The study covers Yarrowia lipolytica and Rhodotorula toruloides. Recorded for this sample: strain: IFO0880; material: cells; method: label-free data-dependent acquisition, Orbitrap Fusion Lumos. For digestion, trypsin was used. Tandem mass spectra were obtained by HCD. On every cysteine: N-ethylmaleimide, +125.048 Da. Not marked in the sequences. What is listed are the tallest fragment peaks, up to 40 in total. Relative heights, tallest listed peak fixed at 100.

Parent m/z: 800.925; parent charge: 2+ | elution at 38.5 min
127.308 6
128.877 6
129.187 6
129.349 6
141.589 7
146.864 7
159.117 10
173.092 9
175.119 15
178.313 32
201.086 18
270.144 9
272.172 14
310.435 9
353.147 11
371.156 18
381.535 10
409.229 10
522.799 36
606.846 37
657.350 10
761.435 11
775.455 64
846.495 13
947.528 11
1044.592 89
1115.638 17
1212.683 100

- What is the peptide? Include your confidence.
  AESTPAPTAPGLVHPR
Estimated probability: 99%
Other possibilities: nothing close

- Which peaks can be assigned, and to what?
  175.119 y1, 272.172 y2, 409.229 y3, 775.455 y7, 846.495 y8, 1044.592 y10, 522.799 y10^2, 1115.638 y11, 1212.683 y12, 606.846 y12^2, 201.086 b2, 371.156 b4-H2O, 173.092 a2, 270.144 int. TPA